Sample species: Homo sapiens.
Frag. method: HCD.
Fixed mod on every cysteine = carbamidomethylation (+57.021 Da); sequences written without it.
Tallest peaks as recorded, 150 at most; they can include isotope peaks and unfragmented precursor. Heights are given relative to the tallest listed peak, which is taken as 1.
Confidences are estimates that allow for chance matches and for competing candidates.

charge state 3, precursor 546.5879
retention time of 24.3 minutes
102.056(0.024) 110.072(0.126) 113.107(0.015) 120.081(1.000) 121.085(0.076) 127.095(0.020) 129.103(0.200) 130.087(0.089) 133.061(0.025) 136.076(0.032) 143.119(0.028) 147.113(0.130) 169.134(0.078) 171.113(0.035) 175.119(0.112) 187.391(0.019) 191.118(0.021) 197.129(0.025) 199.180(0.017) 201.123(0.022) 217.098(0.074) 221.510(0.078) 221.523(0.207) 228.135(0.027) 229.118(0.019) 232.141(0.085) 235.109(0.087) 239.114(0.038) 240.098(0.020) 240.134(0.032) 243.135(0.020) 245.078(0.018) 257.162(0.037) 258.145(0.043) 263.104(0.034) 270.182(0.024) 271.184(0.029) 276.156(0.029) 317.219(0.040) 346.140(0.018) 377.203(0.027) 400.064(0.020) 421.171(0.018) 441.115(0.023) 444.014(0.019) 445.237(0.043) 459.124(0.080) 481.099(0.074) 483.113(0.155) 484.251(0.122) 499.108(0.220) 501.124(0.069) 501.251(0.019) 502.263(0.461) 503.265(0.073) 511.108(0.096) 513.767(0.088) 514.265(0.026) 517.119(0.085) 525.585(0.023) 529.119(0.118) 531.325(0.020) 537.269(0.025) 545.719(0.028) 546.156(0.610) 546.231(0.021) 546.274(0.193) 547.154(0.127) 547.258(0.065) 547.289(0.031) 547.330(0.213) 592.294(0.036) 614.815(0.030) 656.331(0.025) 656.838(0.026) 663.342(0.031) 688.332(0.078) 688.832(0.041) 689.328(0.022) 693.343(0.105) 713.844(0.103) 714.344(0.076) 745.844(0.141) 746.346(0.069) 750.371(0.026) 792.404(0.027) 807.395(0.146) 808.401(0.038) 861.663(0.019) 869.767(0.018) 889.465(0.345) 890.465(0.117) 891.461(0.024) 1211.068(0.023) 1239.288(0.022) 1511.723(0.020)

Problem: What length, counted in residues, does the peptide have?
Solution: 14 amino acid residues.

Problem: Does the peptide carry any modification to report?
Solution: Yes. Modification list: oxidation on M3.

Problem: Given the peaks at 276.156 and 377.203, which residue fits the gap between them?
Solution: A gap of 101.047 fits threonine (T), residue mass 101.048.

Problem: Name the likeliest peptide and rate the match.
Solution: FDM(ox)TTHPVTNTTEK, 99%

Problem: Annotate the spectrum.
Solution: 120.08 is imm. F, 889.47 is y8, 129.10 is y1-H2O, 745.84 is y13++, 147.11 is y1, 110.07 is imm. H, 890.47 is y8 isotope, 693.34 is y6, 713.84 is y13-CH4SO++, 130.09 is y1-NH3, 513.77 is y9++, 235.11 is a2, 688.33 is y12++, 169.13 is int. PV-CO, 714.34 is y13-CH4SO++ isotope, 121.09 is imm. F isotope, 746.35 is y13++ isotope, 258.15 is y2-H2O, 445.24 is y8++, 688.83 is y12++ isotope, 239.11 is int. TH, 592.29 is y5, 263.10 is b2, 614.82 is y11++, 276.16 is y2, 377.20 is y3, 656.84 is y12-CH4SO++ isotope, 514.27 is y9++ isotope, 197.13 is int. PV, 656.33 is y12-CH4SO++, 891.46 is y8 2nd isotope, 102.06 is imm. E, 689.33 is y12++ 2nd isotope, 201.12 is int. VT, 346.14 is b3-CH4SO

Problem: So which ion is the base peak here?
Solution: m/z 120.081 represents imm. F, namely the immonium ion of phenylalanine.

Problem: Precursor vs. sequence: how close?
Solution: Error +1.0 ppm vs. calculated m/z 546.5874.

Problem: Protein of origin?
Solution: Golgi phosphoprotein 3-like (GOLPH3L, Q9H4A5), residues 183 to 196.

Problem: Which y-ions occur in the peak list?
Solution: y1, y2, y3, y5, y6, y8, y9, y11, y12 and y13.